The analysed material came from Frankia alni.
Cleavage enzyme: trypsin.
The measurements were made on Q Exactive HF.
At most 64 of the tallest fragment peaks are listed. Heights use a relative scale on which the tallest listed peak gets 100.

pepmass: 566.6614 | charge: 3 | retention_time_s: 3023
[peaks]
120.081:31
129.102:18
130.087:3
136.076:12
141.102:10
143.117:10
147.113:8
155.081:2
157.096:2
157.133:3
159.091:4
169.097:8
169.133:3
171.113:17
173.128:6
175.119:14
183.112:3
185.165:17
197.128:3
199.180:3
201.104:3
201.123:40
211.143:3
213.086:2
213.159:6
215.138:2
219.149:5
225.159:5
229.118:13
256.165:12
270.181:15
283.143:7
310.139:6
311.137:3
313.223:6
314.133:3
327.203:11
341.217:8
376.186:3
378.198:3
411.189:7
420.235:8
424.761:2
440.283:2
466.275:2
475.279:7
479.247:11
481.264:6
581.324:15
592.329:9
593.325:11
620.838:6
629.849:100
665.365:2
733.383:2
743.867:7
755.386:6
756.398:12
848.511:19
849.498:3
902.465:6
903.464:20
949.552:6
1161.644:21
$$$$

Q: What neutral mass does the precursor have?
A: The m/z less the proton mass (1.00728), all multiplied by 3, is 1696.962 Da.

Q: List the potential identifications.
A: IGVVAPPDTPLAHLAAR (prob. 99%)

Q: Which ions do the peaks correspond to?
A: 629.849 -> y12^2; 1161.644 -> y11; 848.511 -> y8; 171.113 -> b2; 270.181 -> b3; 581.324 -> y11^2; 175.119 -> y1; 256.165 -> internal GVV; 327.203 -> internal GVVA; 143.117 -> a2; 475.279 -> y9^2; 411.189 -> internal PPDT; 310.139 -> internal PPD; 949.552 -> y9; 620.838 -> y12-H2O^2; 314.133 -> internal PDT; 665.365 -> y13^2; 440.283 -> b5; 424.761 -> y8^2; 466.275 -> y9-H2O^2
Further peaks fit a co-eluting peptide: DIFYITGSSK, 2+, precursor 565.79. Ions: 147.113 -> y1; 229.118 -> b2; 376.186 -> b3; 378.198 -> y4; 479.247 -> y5; 592.329 -> y6; 902.465 -> y8